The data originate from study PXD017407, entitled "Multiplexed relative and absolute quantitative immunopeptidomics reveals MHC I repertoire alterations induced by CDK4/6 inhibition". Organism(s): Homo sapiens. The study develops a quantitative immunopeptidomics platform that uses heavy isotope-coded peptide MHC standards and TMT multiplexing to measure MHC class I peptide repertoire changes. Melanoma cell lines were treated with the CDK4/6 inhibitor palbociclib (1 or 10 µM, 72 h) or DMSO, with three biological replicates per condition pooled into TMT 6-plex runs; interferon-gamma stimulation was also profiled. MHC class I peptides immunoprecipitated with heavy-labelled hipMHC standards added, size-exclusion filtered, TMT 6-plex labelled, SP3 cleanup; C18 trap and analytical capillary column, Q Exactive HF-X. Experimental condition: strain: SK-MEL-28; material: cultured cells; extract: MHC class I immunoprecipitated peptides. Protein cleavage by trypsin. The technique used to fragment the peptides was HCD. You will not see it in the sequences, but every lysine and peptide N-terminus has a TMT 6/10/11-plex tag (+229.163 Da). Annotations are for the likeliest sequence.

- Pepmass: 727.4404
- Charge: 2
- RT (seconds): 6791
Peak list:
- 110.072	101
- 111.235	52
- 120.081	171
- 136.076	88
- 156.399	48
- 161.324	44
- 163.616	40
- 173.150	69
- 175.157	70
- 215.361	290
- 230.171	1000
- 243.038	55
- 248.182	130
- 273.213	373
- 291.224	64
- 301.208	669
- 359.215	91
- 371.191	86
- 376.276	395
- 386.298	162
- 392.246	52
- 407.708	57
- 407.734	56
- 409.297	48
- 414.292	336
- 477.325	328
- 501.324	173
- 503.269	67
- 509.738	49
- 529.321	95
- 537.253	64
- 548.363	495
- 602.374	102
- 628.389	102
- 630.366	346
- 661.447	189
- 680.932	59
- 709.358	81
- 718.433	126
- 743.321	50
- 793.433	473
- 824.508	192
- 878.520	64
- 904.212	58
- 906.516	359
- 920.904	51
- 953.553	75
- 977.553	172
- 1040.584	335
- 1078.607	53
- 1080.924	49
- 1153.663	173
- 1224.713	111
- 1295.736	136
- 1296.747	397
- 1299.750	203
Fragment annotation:
ion	m/z
whole tag	230.171
b1	301.208
y3	548.363
b5	793.433
y1	376.276
a1	273.213
b6	906.516
b4	630.366
b2	414.292
y7	1040.584
y2	477.325
y5	824.508
y4	661.447
b3	501.324
y8	1153.663
b7	977.553
a2	386.298
parent-18^2	718.433
a4	602.374
imm Y	136.076
y6	953.553
a6	878.520
b8	1078.607
Assignment: AISEYIATK (99%)
Theoretical neutral mass: 1452.8594 Da
Intensity explained: 68%
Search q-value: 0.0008
From protein: DNA mismatch repair protein Msh2 (MSH2, P43246)
Termini: one end was not made by the enzyme
Order not fixed by the main ion series: none